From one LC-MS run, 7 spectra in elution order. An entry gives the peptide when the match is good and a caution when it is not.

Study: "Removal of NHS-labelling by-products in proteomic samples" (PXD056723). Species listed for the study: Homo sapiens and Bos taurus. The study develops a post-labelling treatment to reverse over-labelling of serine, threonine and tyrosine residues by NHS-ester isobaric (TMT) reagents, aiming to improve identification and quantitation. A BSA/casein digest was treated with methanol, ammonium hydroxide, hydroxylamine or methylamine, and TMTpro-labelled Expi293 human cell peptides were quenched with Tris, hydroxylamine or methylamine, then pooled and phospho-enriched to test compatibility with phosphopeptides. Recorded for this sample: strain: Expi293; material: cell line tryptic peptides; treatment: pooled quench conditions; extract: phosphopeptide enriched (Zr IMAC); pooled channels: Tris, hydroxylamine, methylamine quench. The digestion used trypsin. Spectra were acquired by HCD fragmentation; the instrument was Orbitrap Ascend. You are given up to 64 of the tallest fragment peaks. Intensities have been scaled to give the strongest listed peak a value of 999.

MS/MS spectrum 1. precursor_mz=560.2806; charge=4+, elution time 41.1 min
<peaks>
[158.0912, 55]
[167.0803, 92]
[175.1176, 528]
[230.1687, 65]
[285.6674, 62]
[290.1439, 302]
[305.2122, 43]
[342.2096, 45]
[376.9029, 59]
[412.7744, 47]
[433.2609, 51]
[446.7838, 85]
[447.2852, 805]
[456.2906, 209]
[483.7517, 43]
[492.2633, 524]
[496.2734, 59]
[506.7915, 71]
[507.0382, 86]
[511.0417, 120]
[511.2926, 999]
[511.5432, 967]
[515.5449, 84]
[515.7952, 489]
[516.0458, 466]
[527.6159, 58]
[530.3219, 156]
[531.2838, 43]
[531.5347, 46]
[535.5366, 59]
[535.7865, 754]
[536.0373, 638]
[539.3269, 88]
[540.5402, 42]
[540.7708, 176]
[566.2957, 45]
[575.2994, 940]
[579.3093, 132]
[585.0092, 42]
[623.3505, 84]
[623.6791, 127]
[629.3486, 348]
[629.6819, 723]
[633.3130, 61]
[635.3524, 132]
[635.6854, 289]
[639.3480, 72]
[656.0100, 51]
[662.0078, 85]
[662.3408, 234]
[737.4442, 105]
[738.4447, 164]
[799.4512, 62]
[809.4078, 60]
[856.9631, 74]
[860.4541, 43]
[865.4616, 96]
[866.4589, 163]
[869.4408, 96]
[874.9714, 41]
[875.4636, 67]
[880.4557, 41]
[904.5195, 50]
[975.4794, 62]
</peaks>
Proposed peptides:
  [+304.2071]-SK[+304.2071]S[+79.9663]PS[+79.9663]PPRLTEDR: strong
Annotated peaks: 158.09 -> y1-17, 175.12 -> y1, 290.14 -> y2, 305.21 -> tag ion, 412.77 -> b2^2, 447.29 -> b3-98^2, 483.75 -> y8-17^2, 492.26 -> y8^2, 496.27 -> b3^2, 535.79 -> p-98^4, 536.04 -> p-98^4 isotope, 575.30 -> y10-98^2, 579.31 -> b5-98^2, 633.31 -> y5, 869.44 -> y7-17

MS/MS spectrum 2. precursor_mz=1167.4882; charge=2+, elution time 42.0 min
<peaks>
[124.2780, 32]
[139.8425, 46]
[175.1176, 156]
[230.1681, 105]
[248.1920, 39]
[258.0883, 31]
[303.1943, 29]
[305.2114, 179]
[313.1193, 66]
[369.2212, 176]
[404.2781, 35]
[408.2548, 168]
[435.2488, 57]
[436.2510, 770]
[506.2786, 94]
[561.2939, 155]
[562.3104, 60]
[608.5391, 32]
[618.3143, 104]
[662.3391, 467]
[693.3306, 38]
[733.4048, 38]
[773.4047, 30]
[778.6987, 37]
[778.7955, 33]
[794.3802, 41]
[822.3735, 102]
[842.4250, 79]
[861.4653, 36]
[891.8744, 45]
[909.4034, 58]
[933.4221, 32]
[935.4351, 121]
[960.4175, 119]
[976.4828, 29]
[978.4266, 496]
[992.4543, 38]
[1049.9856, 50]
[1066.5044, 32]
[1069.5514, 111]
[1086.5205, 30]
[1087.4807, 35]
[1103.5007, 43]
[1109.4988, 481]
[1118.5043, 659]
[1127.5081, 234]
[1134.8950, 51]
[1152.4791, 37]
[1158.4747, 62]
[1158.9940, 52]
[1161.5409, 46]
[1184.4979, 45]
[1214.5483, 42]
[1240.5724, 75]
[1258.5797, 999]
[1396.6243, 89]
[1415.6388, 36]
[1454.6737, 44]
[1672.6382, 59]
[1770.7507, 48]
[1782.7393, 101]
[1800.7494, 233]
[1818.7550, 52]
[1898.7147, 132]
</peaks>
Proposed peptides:
  [+304.2071]-MPC[+57.0215]ESS[+79.9663]PPESADTPTSTR: very strong
Annotated peaks: 175.12 -> y1, 258.09 -> internal-PC[+57.0215], 305.21 -> tag ion, 408.25 -> a1, 436.25 -> b1, 561.29 -> y5, 662.34 -> y6, 693.33 -> b3, 794.38 -> a4, 822.37 -> b4, 909.40 -> b5, 935.44 -> y9, 978.43 -> b6-98, 1118.50 -> p-98^2, 1158.47 -> p-18^2, 1240.57 -> y12-18, 1258.58 -> y12, 1672.64 -> b12, 1800.75 -> y17-98, 1898.71 -> y17

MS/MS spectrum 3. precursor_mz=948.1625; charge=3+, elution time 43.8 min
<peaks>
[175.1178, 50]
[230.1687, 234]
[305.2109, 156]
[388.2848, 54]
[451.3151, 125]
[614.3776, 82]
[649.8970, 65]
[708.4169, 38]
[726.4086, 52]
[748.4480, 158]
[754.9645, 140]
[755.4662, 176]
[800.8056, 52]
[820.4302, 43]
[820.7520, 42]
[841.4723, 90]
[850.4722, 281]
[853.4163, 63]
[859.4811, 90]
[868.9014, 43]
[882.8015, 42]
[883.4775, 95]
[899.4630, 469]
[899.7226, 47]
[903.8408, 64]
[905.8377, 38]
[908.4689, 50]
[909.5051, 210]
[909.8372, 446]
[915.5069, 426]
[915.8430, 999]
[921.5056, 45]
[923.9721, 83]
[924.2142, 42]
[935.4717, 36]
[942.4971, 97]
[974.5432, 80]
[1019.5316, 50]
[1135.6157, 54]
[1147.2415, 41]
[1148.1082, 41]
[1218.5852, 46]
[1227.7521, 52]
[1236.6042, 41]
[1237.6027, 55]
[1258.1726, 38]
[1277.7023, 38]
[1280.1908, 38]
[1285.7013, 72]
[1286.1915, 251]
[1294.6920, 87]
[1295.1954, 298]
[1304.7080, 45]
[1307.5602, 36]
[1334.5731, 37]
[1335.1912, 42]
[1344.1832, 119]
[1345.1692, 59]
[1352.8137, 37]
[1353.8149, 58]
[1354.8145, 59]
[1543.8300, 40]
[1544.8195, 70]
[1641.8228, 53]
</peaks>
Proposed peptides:
  [+42.0106]-SESS[+79.9663]SK[+304.2071]SSQPLASK[+304.2071]QEK[+304.2071]: very weak
  [+42.0106]-S[+79.9663]ESSSK[+304.2071]SSQPLASK[+304.2071]QEK[+304.2071]: very weak
  [+42.0106]-SES[+79.9663]SSK[+304.2071]SSQPLASK[+304.2071]QEK[+304.2071]: very weak
  [+42.0106]-SESSS[+79.9663]K[+304.2071]SSQPLASK[+304.2071]QEK[+304.2071]: very weak
Annotated peaks (best match): 305.21 -> tag ion, 451.32 -> y1, 614.38 -> y5^2, 649.90 -> y6^2, 708.42 -> y3, 754.96 -> y8^2, 755.47 -> y8^2 isotope, 915.51 -> p-98^3, 915.84 -> p-98^3 isotope, 942.50 -> p-17^3, 1227.75 -> y5, 1236.60 -> b9-98, 1237.60 -> b9-98 isotope, 1334.57 -> b9

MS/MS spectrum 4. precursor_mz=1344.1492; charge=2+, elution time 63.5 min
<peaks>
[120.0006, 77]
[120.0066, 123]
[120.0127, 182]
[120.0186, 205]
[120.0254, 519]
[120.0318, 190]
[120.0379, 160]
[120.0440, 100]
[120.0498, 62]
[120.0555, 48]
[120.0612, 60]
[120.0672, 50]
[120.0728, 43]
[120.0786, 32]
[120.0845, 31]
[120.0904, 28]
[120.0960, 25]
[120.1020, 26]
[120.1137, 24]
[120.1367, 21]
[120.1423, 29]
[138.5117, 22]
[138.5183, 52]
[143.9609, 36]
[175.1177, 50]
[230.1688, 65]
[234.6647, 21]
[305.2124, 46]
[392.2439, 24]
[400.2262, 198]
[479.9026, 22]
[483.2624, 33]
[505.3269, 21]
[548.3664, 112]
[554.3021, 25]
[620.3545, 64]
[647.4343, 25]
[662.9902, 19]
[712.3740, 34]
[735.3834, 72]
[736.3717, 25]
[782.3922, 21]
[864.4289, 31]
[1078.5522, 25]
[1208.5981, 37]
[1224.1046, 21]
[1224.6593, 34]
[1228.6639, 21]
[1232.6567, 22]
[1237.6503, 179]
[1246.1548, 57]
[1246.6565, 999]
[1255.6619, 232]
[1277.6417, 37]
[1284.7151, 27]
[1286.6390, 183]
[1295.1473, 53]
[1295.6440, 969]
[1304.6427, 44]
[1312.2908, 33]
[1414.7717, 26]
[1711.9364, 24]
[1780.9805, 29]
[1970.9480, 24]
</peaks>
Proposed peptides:
  [+304.2071]-SIDDEITEAK[+304.2071]S[+79.9663]GTAT[+79.9663]PQR: strong
Annotated peaks: 175.12 -> y1, 305.21 -> tag ion, 392.24 -> b1, 400.23 -> y3, 483.26 -> y4-98, 505.33 -> b2, 554.30 -> y5-98, 620.35 -> b3, 712.37 -> y7-98, 735.38 -> b4, 864.43 -> b5, 1078.55 -> b7, 1295.15 -> p-98^2

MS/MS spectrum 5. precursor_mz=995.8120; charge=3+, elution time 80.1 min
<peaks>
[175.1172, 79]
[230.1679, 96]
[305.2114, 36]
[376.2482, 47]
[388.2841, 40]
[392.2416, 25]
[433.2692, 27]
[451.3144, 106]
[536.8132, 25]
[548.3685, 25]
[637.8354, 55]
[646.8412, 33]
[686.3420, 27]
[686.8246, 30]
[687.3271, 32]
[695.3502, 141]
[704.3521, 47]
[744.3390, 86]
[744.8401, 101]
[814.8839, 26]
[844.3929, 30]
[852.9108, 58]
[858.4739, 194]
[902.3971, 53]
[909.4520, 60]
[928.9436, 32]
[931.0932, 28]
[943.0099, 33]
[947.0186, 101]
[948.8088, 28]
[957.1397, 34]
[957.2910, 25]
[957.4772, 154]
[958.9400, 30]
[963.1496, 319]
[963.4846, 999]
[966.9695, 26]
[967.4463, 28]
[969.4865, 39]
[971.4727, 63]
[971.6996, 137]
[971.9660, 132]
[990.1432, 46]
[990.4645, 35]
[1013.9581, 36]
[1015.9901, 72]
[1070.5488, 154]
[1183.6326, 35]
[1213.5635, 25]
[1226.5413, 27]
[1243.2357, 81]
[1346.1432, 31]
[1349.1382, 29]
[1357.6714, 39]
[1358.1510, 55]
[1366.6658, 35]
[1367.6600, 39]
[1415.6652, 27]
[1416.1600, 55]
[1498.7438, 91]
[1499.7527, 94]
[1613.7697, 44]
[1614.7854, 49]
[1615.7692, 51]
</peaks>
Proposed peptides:
  [+304.2071]-TLGRRDS[+79.9663]SDDWEIPDGQITVGQR: weak
  [+304.2071]-T[+79.9663]LGRRDSSDDWEIPDGQITVGQR: very weak
  [+304.2071]-TLGRRDSS[+79.9663]DDWEIPDGQITVGQR: very weak
Annotated peaks (best match): 175.12 -> y1, 305.21 -> tag ion, 536.81 -> b7-98^2, 548.37 -> a3, 637.84 -> b9-98^2, 686.82 -> b9^2, 687.33 -> b9^2 isotope, 695.35 -> b10-98^2, 744.34 -> b10^2, 744.84 -> b10^2 isotope, 852.91 -> b12-98^2, 858.47 -> y8, 909.45 -> b13-98^2, 963.15 -> p-98^3, 963.48 -> p-98^3 isotope, 990.14 -> p-17^3, 1070.55 -> y10, 1183.63 -> y11, 1213.56 -> b18^2, 1498.74 -> y13, 1499.75 -> y13 isotope, 1613.77 -> y14, 1614.79 -> y14 isotope

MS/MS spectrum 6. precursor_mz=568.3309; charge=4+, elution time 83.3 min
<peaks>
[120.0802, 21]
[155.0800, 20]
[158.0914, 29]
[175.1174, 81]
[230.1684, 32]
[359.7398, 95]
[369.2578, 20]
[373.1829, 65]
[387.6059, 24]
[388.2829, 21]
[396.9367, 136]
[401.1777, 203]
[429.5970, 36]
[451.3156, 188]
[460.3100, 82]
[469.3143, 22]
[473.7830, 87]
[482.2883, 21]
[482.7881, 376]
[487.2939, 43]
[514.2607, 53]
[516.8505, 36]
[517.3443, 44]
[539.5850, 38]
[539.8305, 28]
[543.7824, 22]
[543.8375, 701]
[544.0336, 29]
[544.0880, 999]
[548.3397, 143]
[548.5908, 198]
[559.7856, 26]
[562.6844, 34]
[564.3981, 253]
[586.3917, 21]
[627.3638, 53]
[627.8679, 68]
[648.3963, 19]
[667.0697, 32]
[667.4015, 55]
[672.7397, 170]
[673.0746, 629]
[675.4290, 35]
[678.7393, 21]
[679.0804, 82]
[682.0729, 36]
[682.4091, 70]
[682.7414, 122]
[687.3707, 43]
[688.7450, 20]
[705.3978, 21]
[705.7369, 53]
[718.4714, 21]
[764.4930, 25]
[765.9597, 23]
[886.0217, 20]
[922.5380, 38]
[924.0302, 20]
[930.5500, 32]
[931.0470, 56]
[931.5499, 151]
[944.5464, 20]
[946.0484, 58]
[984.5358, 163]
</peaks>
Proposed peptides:
  [+304.2071]-K[+304.2071]LS[+79.9663]LRPTVAELQAR: very strong
Annotated peaks: 158.09 -> y1-17, 175.12 -> y1, 369.26 -> b1^2, 429.60 -> b5^3, 460.31 -> b3-98^2, 487.29 -> y4, 516.85 -> b4-98^2, 543.84 -> p-98^4, 544.09 -> p-98^4 isotope, 627.36 -> y11^2, 627.87 -> y11^2 isotope, 687.37 -> y6, 984.54 -> y9

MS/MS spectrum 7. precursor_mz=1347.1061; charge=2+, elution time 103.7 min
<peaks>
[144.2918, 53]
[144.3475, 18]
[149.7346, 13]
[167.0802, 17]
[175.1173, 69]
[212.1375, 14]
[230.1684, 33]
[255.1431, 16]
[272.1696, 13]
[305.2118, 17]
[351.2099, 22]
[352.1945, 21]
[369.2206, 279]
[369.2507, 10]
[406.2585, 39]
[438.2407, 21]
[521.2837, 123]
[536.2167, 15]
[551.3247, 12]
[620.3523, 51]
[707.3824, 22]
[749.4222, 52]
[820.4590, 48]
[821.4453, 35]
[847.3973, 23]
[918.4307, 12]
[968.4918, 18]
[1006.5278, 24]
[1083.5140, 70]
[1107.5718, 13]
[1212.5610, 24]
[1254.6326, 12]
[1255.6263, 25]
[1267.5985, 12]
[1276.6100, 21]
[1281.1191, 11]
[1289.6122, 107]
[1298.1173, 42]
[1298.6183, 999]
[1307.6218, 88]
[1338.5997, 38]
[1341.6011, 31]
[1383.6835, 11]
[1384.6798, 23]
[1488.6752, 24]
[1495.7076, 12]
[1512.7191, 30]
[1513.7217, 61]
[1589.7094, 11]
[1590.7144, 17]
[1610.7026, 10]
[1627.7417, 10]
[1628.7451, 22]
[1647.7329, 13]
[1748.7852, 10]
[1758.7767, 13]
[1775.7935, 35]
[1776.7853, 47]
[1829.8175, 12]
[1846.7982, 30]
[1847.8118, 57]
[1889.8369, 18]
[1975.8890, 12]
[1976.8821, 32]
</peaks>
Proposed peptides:
  [+304.2071]-TDVSNFDEEFTGEAPTLS[+79.9663]PPR: very strong
Annotated peaks: 175.12 -> y1, 255.14 -> y2-17, 272.17 -> y2, 305.21 -> tag ion, 351.21 -> y3-18, 352.19 -> y3-17, 369.22 -> y3, 406.26 -> b1, 438.24 -> y4-98, 521.28 -> b2, 536.22 -> y4, 551.32 -> y5-98, 620.35 -> b3, 707.38 -> b4, 749.42 -> y7-98, 820.46 -> y8-98, 847.40 -> y7, 918.43 -> y8, 968.49 -> b6, 1006.53 -> y10-98, 1083.51 -> b7, 1107.57 -> y11-98, 1212.56 -> b8, 1254.63 -> y12-98, 1298.12 -> p-98^2, 1338.60 -> p-17^2, 1341.60 -> b9, 1383.68 -> y13-98, 1488.68 -> b10, 1512.72 -> y14-98, 1589.71 -> b11, 1590.71 -> b11 isotope, 1610.70 -> y14, 1627.74 -> y15-98, 1775.79 -> b13, 1776.79 -> b13 isotope, 1846.80 -> b14, 1847.81 -> b14 isotope, 1975.89 -> y18-98